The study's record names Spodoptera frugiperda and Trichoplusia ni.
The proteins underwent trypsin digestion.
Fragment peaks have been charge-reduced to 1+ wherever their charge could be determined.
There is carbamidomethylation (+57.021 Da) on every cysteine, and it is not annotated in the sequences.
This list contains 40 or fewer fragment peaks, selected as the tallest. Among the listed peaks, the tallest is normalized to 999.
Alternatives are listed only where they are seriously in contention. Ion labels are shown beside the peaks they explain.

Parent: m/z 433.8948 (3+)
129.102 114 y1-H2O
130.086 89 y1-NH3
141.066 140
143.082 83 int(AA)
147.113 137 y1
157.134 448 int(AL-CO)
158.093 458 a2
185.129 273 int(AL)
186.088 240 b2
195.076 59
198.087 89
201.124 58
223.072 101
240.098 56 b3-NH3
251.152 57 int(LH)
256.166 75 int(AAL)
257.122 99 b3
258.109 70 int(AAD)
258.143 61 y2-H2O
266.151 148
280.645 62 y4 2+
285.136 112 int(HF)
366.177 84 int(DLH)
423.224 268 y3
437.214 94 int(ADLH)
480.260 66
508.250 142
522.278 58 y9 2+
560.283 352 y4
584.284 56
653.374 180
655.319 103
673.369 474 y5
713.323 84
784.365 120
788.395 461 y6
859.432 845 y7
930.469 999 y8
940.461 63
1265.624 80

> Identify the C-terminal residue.
K, that is, lysine.

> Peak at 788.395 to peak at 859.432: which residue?
With a residue mass of 71.037, alanine (A) matches the gap of 71.037.

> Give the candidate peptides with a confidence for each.
NAALAADLHFEK (very high, 99%)

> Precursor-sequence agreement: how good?
The theoretical m/z is 433.8946, which gives an error of +0.5 ppm.

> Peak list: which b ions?
b2 and b3.

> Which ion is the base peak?
m/z 930.469 is identified as y8, representing the last 8 residues (AADLHFEK), charge 1+.

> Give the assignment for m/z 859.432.
m/z 859.432 is identified as y7, representing the last 7 residues (ADLHFEK), charge 1+.